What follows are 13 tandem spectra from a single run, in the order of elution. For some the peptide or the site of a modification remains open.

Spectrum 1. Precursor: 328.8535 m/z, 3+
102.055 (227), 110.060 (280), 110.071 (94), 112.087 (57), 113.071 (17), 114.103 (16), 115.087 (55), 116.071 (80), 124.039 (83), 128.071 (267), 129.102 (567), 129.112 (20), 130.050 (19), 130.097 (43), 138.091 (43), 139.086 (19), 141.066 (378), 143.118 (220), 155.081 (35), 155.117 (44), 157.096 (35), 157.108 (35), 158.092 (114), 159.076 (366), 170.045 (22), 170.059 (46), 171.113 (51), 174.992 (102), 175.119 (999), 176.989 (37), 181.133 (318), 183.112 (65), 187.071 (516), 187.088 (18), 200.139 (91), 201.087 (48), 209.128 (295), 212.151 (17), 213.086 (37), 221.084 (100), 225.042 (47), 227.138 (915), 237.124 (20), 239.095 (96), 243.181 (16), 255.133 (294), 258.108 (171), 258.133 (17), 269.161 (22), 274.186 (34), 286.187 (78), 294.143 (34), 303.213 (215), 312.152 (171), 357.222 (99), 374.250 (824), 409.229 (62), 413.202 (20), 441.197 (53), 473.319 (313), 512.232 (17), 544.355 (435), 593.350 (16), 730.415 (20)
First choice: [Delta:H(2)C(2)]-EVGEAVAKR - 0.80 or something unlisted - 0.20
Fragment matches: y1 (175.119), a2 (227.138), y3 (374.250), int. VG-CO (129.102), int. GE (187.071), y5 (544.355), int. GE-CO (159.076), y4 (473.319), b2 (255.133), a1 (128.071), imm. E (102.055), int. AV-CO (143.118), y2 (303.213), b3 (312.152), int. GEA (258.108), y1-NH3 (158.092), y3-NH3 (357.222), int. AK (200.139), y2-NH3 (286.187), imm. R-NH3 (112.087), b4 (441.197), int. AV (171.113), int. EA (201.087), int. VG (157.096), y1-H2O (157.108), b3-H2O (294.143), y7 (730.415), b2-H2O (237.124), a4 (413.202), imm. R (129.112), b5 (512.232)

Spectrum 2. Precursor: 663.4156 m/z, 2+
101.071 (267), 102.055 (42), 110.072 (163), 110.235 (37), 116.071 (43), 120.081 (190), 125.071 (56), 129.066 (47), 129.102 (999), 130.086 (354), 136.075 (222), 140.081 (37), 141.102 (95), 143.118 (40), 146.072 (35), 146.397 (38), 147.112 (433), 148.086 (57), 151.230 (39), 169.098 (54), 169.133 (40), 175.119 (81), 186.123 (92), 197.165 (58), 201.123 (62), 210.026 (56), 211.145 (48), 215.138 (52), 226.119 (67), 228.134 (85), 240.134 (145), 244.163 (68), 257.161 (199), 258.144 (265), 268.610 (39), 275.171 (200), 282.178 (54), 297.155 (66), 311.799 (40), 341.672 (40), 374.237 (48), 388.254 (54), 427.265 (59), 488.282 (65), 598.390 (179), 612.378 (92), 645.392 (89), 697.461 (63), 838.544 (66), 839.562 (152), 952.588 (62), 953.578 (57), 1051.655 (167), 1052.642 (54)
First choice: KGLQK[Carbamidomethyl]ILNVQK - 0.75 or K[Carbamidomethyl]GLQKILNVQK - 0.10 or [Carbamidomethyl]-KGLQKILNVQK - 0.05
These differ only in where the modification sits.
Fragment matches, taking the likeliest candidate: y1-H2O (129.102), y1 (147.112), y1-NH3 (130.086), imm. Q (101.071), y2-NH3 (258.144), y2 (275.171), y2-H2O (257.161), b9 (1051.655), b2 (186.123), b5 (612.378), b7 (838.544), y4 (488.282), b8 (952.588), b4 (427.265), b3-NH3 (282.178), b2-NH3 (169.098), y3 (374.237)

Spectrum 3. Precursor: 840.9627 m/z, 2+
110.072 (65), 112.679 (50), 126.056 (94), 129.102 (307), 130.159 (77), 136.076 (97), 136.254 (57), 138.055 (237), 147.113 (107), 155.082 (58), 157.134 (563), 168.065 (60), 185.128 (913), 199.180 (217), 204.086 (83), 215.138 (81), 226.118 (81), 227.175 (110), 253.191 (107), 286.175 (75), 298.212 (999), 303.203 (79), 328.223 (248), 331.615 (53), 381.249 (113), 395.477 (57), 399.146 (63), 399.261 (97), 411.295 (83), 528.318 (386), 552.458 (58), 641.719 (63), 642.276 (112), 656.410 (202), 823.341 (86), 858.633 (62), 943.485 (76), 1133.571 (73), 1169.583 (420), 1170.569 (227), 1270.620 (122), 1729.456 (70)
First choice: AILITPEGDDKPGAVGK - 0.99
Chemical formula: C74H125N19O25
Calculated mass: 1679.9094 Da
Bond coverage: 9 of 16
Fragment matches: b3 (298.212), b2 (185.128), a2 (157.134), y12 (1169.583), y6 (528.318), y1-H2O (129.102), int. LIT (328.223), int. IL-CO (199.180), y7 (656.410), y13 (1270.620), int. PEGDDK (642.276), int. IL (227.175), y1 (147.113), b4 (411.295), int. PGA (226.118), int. IT (215.138), y3 (303.203), y10 (943.485), y3-NH3 (286.175), int. PG (155.082)

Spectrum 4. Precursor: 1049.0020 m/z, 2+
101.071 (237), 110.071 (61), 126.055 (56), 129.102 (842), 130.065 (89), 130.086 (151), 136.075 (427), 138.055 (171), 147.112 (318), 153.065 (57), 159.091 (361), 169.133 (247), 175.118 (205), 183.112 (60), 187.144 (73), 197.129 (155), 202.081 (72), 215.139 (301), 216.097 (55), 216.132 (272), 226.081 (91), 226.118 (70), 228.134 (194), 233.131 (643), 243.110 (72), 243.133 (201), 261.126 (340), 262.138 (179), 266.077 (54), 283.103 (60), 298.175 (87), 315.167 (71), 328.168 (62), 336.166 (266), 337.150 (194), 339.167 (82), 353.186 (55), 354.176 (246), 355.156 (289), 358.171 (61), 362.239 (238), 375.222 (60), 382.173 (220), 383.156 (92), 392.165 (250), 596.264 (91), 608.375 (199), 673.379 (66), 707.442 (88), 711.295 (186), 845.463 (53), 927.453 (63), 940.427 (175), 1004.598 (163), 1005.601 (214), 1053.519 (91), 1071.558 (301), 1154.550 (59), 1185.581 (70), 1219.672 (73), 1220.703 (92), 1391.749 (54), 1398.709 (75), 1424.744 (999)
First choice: M[Oxidation]IMSGYVNNPEATNALIDK - 0.90 or MIM[Oxidation]SGYVNNPEATNALIDK - 0.05
These differ only in where the modification sits.
Chemical formula: C89H145N23O31S2
Calculated mass: 2095.9918 Da
Bond coverage: 9 of 18
Fragment matches, taking the likeliest candidate: y1-H2O (129.102), a2 (233.131), imm. Y (136.075), b2 (261.126), y1 (147.112), y10 (1071.558), b3 (392.165), y2 (262.138), b2-CH4SO (197.129), y1-NH3 (130.086), y13 (1398.709), b2-H2O (243.110), y6 (673.379), b3-CH4SO (328.168), int. ATNA (358.171), y3 (375.222), y8 (845.463)

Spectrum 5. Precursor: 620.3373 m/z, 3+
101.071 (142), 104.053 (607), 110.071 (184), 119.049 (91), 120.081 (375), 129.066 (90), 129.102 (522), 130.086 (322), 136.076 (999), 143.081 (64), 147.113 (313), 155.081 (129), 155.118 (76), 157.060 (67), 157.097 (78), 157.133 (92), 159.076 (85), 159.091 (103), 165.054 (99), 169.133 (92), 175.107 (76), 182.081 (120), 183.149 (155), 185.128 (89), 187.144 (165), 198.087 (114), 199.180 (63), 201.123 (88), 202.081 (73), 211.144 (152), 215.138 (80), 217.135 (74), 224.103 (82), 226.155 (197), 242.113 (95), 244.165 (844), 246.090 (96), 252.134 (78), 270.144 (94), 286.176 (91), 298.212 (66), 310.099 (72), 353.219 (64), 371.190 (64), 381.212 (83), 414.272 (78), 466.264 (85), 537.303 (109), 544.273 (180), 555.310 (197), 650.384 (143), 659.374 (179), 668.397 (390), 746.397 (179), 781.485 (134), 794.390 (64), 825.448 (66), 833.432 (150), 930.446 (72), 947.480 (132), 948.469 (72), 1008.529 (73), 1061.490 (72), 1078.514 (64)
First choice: [Delta:H(2)C(2)]-DKTIALIMNSSGSTGLPK - 0.85 or something unlisted - 0.15
Calculated mass: 1857.9870 Da
Bond coverage: 12 of 17
Fragment matches: y2 (244.165), imm. M (104.053), y1-H2O (129.102), b6 (668.397), y1-NH3 (130.086), y1 (147.113), y2-H2O (226.155), b5 (555.310), y7 (659.374), y8 (746.397), int. TI-CO (187.144), int. LP-CO (183.149), int. LP (211.144), y9 (833.432), b6-H2O (650.384), b7 (781.485), y10 (947.480), b5-H2O (537.303), int. MN (246.090), b2 (270.144), int. IA-CO (157.133), int. TIA (286.176), int. IA (185.128), int. TG (159.076), b4-H2O (466.264), int. TI (215.138), b2-H2O (252.134), y4 (414.272), int. NS (202.081), y10-NH3 (930.446), y11-NH3 (1061.490), int. IAL (298.212), y11 (1078.514), b3 (371.190)

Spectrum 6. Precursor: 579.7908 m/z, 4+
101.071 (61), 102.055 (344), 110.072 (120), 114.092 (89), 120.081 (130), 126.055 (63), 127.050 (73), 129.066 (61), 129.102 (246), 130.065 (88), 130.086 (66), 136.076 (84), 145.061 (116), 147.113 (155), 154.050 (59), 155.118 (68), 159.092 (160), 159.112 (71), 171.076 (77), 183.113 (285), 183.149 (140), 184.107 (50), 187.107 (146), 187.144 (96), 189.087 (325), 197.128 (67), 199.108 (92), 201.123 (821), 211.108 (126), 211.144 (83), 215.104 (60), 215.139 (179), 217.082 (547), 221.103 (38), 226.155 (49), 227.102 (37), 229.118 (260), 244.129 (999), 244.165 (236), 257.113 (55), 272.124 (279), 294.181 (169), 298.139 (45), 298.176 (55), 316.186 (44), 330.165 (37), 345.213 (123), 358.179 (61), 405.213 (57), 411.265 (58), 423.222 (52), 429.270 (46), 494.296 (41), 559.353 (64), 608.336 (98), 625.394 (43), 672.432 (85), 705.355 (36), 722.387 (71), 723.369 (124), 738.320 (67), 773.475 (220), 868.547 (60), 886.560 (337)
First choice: [Acetyl]-SVSELPIM[Oxidation]HQDWLNGKEFK - 0.20 or [Acetyl]-SVSELPIMHQDW[Oxidation]LNGKEFK - 0.10 or [Acetyl]-SVSELPIMH[Oxidation]QDWLNGKEFK - 0.05 or something unlisted - 0.65
These differ only in where the modification sits.
Fragment matches, taking the likeliest candidate: a2 (201.123), a1 (102.055), b2 (229.118), y1-H2O (129.102), y2 (294.181), imm. W (159.092), y1 (147.113), imm. F (120.081), b2-H2O (211.108), imm. H (110.072), y5 (608.336), y6 (722.387), int. PIM[Oxidation]HQD (738.320), y1-NH3 (130.086), imm. Q (101.071), int. PIM[Oxidation] (358.179), y3-H2O (405.213), y3 (423.222), b3-H2O (298.139), int. SEL (330.165), y6-NH3 (705.355)

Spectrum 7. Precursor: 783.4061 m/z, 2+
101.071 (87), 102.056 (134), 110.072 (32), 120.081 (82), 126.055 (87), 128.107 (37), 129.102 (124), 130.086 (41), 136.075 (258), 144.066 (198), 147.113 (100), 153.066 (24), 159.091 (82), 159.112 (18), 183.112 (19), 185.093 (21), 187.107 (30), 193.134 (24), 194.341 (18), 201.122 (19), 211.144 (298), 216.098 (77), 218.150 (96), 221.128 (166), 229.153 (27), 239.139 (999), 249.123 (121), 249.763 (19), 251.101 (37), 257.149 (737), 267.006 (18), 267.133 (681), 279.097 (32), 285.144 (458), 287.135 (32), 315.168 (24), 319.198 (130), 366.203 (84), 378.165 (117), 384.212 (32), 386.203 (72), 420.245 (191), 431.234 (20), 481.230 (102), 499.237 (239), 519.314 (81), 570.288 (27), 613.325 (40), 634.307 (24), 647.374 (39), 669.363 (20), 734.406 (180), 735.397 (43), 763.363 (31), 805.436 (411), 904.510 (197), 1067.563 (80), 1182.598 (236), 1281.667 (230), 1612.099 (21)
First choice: [Acetyl]-EIVDYVASQVTTAK - 0.65 or something unlisted - 0.35
Fragment matches: a2 (257.149), b2-H2O (267.133), b2 (285.144), y8 (805.436), imm. Y (136.075), b4 (499.237), y11 (1182.598), y12 (1281.667), a1 (144.066), y9 (904.510), y4 (420.245), y7 (734.406), imm. E (102.056), y3 (319.198), y1-H2O (129.102), int. VDY (378.165), b4-H2O (481.230), y1 (147.113), y2 (218.150), imm. Q (101.071), b3-H2O (366.203), y5 (519.314), y10 (1067.563), int. SQ (216.098), int. VASQ (386.203), y1-NH3 (130.086), y6 (647.374), int. DY-CO (251.101), int. DY (279.097), int. ASQ (287.135), b3 (384.212), int. SQV (315.168), y2-NH3 (201.122)

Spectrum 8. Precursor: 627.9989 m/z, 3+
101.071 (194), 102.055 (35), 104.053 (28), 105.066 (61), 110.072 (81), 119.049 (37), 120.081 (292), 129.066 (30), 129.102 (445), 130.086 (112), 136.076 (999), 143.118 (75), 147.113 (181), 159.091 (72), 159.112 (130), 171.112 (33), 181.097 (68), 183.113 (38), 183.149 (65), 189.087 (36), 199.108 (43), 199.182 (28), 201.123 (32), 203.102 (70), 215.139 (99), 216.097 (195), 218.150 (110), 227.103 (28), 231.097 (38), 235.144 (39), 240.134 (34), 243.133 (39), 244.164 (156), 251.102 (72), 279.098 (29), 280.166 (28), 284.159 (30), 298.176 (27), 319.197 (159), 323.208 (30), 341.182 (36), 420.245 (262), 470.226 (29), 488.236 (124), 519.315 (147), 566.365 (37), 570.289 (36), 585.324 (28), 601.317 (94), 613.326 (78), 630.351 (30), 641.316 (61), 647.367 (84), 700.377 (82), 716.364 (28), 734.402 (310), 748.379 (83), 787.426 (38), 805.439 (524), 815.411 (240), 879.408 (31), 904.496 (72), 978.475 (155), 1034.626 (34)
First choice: TEKEIVDYVASQVTTAK - 0.99
Chemical formula: C82H136N20O30
Calculated mass: 1880.9731 Da
Bond coverage: 13 of 16
Fragment matches: imm. Y (136.076), y8 (805.439), y1-H2O (129.102), y7 (734.402), y4 (420.245), b7 (815.411), int. SQ (216.097), imm. Q (101.071), y1 (147.113), y3 (319.197), b8 (978.475), y5 (519.315), b4 (488.236), y1-NH3 (130.086), y2 (218.150), int. EI-CO (215.139), b5 (601.317), y6 (647.367), int. VA-CO (143.118), int. DY-CO (251.102), a2 (203.102), int. EI (243.133), y8-H2O (787.426), b2 (231.097), b3-H2O (341.182), imm. E (102.055), int. VA (171.112), y2-NH3 (201.123), y6-NH3 (630.351), int. DY (279.098), b4-H2O (470.226)

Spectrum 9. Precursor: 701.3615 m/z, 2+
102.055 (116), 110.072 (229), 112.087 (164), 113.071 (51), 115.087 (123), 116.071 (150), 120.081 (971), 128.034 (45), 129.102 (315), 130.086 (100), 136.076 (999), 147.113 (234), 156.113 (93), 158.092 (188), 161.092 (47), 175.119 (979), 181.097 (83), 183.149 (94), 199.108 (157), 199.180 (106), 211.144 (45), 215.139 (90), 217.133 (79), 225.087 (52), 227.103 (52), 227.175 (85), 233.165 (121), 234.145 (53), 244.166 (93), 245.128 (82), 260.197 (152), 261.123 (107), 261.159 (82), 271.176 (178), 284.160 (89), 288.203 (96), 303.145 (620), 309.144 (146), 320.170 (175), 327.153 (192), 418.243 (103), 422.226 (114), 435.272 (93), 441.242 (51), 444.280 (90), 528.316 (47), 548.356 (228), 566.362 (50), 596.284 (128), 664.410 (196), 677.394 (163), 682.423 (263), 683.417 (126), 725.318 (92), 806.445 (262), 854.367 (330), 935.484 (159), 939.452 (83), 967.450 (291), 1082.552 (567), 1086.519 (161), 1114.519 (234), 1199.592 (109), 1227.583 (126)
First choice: YRFEEELFLR - 0.99
Chemical formula: C66H96N16O18
Calculated mass: 1400.7089 Da
Bond coverage: 8 of 9
Fragment matches: imm. Y (136.076), y1 (175.119), imm. F (120.081), b2-NH3 (303.145), y8 (1082.552), b6 (854.367), b7 (967.450), y6 (806.445), b8 (1114.519), y4 (548.356), y1-NH3 (158.092), y2-NH3 (271.176), b2 (320.170), imm. R-NH3 (112.087), y5 (677.394), a8 (1086.519), y7 (935.484), b4 (596.284), int. LF-CO (233.165), imm. E (102.055), y3-NH3 (418.243), y2 (288.203), y3 (435.272), b5 (725.318), a7 (939.452), int. LF (261.159)

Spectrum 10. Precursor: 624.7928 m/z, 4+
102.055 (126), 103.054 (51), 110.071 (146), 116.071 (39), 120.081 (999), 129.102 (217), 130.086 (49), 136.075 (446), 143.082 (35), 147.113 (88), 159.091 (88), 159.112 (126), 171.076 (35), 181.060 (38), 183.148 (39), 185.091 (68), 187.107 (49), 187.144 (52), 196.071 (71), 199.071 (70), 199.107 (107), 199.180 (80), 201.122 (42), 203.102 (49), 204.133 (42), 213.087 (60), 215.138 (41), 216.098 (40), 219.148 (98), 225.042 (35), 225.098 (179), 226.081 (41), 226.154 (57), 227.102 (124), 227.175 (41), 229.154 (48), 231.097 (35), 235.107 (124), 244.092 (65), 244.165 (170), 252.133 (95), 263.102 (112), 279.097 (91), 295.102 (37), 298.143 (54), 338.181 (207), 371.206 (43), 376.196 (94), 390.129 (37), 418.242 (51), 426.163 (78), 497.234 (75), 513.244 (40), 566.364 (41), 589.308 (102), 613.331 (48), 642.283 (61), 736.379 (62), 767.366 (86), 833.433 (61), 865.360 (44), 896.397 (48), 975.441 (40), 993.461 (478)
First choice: SHLPPGFNEYDFVPESFDRDK - 0.90
Chemical formula: C114H158N28O36
Calculated mass: 2495.1394 Da
Bond coverage: 8 of 20
Fragment matches: imm. F (120.081), y8 (993.461), imm. Y (136.075), y1-H2O (129.102), b3 (338.181), b2 (225.098), imm. H (110.071), imm. E (102.055), int. PE (227.102), int. SF (235.107), int. DF (263.102), int. PE-CO (199.107), b6 (589.308), int. PPG (252.133), int. YD (279.097), y1 (147.113), y6 (767.366), int. YDF (426.163), y8++ (497.234), int. NE (244.092), b7 (736.379), int. PPGFNE (642.283), y3 (418.242), y1-NH3 (130.086), int. NE-H2O (226.081), int. PPGFN (513.244), int. NE-CO (216.098)

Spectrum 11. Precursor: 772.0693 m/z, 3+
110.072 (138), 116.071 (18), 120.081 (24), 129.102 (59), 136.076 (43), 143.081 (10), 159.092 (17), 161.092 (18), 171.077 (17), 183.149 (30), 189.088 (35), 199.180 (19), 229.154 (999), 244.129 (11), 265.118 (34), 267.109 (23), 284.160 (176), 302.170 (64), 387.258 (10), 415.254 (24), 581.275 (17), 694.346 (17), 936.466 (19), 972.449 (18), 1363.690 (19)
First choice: STLIDKYDLSNLHEIASGGAPL - 0.90
Chemical formula: C102H164N26O35
Calculated mass: 2313.1852 Da
Bond coverage: 5 of 21
Fragment matches: y2 (229.154), b3-H2O (284.160), imm. H (110.072), b3 (302.170), imm. Y (136.076), b2 (189.088), b4 (415.254), int. HE (267.109), b8 (936.466), a2 (161.092), b2-H2O (171.077), int. DK (244.129), a4 (387.258)

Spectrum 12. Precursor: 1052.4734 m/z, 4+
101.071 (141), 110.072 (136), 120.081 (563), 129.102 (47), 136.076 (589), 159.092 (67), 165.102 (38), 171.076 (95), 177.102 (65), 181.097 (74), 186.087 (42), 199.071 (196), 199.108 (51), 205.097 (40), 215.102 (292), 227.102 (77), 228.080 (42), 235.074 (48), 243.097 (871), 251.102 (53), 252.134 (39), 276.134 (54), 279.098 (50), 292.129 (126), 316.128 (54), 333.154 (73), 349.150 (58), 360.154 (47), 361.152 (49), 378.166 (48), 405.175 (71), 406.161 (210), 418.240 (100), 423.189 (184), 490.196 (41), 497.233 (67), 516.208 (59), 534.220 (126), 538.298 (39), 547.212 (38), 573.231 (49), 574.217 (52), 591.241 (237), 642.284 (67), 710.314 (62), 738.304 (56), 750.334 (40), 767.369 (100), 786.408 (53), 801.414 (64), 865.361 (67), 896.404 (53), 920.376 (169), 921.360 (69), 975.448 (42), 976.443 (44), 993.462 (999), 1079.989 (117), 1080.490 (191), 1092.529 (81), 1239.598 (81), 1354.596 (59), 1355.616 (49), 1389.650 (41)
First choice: [Delta:H(2)C(2)]-TDYQGFQSM[Oxidation]YTFVTSHLPPGFNEYDFVPESFDRDK - 0.30 or [Delta:H(2)C(2)]-TDYQGFQSMYTFVTSH[Oxidation]LPPGFNEYDFVPESFDRDK - 0.05 or something unlisted - 0.65
These differ only in where the modification sits.
Fragment matches, taking the likeliest candidate: y8 (993.462), b2 (243.097), imm. Y (136.076), imm. F (120.081), a2 (215.102), b5 (591.241), b3 (406.161), y18++ isotope (1080.490), imm. Q (101.071), imm. H (110.072), int. YQ (292.129), b4 (534.220), y18++ (1079.989), y6 (767.369), y3 (418.240), y10 (1239.598), y9 (1092.529), int. PE (227.102), int. QGF (333.154), y8++ (497.233), int. PPGFNE (642.284), int. GF-CO (177.102), a6 (710.314), b4-H2O (516.208), int. YQG (349.150), b6 (738.304), int. FQ (276.134), y7 (896.404), int. DY-CO (251.102), b5-NH3 (574.217), int. PE-CO (199.108), int. DY (279.098), b5-H2O (573.231), int. SM[Oxidation] (235.074), a3 (378.166), y1-H2O (129.102), y8-NH3 (976.443), int. QG (186.087), y8-H2O (975.448), int. GF (205.097), y6-NH3 (750.334), int. PPG (252.134)

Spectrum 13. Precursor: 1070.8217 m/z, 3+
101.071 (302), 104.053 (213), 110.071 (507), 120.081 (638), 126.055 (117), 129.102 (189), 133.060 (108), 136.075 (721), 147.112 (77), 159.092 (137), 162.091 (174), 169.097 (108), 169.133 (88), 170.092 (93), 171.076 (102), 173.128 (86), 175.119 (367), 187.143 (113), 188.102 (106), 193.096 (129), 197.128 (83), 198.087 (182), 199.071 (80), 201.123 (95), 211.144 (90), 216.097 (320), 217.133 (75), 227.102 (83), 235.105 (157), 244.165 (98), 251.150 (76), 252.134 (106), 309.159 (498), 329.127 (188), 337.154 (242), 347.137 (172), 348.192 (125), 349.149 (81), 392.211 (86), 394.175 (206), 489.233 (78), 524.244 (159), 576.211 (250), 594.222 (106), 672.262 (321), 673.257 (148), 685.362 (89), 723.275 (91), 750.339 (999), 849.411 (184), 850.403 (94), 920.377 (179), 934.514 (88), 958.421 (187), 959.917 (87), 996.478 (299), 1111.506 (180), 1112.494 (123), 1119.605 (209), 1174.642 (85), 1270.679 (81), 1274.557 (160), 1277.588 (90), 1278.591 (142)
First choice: QSMYTFVTSHLPPGFNEYDFVPESFDR - 0.90
Chemical formula: C148H204N34O45S
Calculated mass: 3209.4441 Da
Bond coverage: 10 of 26
Fragment matches: y6 (750.339), imm. Y (136.075), imm. F (120.081), imm. H (110.071), y1 (175.119), b2 (216.097), a1 (101.071), y8 (996.478), imm. M (104.053), b3-H2O (329.127), b8 (958.421), y7 (849.411), b2-H2O (198.087), y9 (1111.506), b3 (347.137), y10 (1274.557), y4 (524.244), b11-NH3 (1278.591), int. TFV (348.192), b5-NH3 (594.222), a2 (188.102), int. PPG (252.134), int. VT (201.123), int. LP (211.144), b11-H2O (1277.588), int. VP-CO (169.133), int. VT-CO (173.128), int. VP (197.128), int. PE (227.102), b2-NH3 (199.071), int. HL (251.150)

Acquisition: enzyme=trypsin. Measured on Q Exactive (HCD).